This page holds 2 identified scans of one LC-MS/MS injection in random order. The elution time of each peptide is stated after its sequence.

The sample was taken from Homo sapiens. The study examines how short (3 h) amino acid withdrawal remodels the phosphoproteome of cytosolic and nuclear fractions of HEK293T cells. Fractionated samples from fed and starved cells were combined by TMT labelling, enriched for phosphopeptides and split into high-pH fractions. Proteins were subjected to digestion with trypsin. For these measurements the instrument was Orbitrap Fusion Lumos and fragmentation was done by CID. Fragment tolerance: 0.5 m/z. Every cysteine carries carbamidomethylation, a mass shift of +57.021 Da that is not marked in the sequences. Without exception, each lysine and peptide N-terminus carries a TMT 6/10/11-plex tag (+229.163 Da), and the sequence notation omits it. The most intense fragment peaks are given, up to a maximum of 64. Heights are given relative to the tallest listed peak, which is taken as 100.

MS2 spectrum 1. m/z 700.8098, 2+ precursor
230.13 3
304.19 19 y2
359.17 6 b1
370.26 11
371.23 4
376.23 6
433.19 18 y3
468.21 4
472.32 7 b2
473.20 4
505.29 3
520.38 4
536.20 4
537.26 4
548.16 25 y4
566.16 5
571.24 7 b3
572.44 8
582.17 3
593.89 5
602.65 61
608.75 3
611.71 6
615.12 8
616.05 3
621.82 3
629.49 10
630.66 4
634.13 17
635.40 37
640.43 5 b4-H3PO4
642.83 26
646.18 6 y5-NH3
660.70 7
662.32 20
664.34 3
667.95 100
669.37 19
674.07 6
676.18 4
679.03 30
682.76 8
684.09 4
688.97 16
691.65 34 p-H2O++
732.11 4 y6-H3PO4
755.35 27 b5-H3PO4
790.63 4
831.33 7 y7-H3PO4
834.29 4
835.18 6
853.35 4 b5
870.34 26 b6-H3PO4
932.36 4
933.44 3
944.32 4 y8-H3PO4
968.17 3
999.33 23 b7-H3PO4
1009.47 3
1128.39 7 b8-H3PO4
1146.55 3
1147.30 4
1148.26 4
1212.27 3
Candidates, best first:
* ELVS(ph)DDEER (0.99)
Eluted at 15.7 min

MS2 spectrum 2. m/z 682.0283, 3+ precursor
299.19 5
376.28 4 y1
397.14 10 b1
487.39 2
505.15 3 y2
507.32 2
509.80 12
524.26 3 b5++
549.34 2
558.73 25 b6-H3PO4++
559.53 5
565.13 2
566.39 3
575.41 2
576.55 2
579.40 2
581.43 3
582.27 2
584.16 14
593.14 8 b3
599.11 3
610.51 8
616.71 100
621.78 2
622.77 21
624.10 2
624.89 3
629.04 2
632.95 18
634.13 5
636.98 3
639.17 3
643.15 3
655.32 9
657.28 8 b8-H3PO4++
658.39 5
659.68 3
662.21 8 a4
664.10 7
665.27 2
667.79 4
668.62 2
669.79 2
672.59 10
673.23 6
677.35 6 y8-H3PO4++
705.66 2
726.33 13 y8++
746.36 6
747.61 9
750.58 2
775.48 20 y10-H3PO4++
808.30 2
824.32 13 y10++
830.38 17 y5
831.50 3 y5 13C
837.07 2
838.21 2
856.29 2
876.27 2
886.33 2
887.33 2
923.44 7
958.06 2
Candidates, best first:
* S(ph)PVPKS(ph)PVEEK (0.99)
Eluted at 48.0 min